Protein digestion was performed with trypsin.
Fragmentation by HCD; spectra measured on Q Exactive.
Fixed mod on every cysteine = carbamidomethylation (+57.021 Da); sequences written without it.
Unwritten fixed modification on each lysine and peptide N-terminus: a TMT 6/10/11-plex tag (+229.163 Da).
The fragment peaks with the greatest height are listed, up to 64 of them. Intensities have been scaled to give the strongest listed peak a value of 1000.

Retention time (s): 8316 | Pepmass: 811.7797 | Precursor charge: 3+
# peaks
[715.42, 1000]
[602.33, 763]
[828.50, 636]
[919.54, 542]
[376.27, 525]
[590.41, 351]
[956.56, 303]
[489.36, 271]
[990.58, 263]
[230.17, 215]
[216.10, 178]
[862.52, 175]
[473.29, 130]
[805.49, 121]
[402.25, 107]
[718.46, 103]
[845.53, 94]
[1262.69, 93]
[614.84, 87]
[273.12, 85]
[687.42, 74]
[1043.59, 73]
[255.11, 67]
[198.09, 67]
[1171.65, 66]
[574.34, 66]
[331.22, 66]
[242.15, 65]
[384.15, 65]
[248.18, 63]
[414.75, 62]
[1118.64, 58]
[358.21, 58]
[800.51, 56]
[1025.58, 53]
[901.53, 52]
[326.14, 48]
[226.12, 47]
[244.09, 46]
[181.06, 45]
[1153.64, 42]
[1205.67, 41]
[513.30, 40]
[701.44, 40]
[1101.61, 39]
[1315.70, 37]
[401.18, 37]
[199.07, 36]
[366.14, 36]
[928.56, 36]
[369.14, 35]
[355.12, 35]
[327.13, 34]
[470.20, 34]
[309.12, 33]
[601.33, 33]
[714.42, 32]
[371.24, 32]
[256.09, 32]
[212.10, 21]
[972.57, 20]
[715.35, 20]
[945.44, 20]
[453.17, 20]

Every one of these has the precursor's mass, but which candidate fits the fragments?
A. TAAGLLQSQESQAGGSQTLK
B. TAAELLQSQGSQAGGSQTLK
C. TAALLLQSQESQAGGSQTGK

Pick B, TAAELLQSQGSQAGGSQTLK. The matched b and y ions number 14 for A, 21 for B and 4 for C.

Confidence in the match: very strong, 99%
Peak annotations: y1 376.27, y2 489.36, y3 590.41, y4 718.46, y5 805.49, y6 862.52, y7 919.54, y8 990.58, y9 1118.64, y10 1205.67, y11 1262.69, b1 331.22, b2 402.25, b3 473.29, b4 602.33, b5 715.42, b6 828.50, b7 956.56, b8 1043.59, b9 1171.65, b11 1315.70, y4-17 701.44, y7-18 901.53, y8-18 972.57, y9-17 1101.61, b8-18 1025.58, b9-18 1153.64, a4 574.34, a5 687.42, a6 800.51, a7 928.56, internal QS-18 198.09, internal QS 216.10, internal LQ 242.15, internal SQG-18 255.11, internal SQG 273.12, internal QSQG 401.18, whole tag 230.17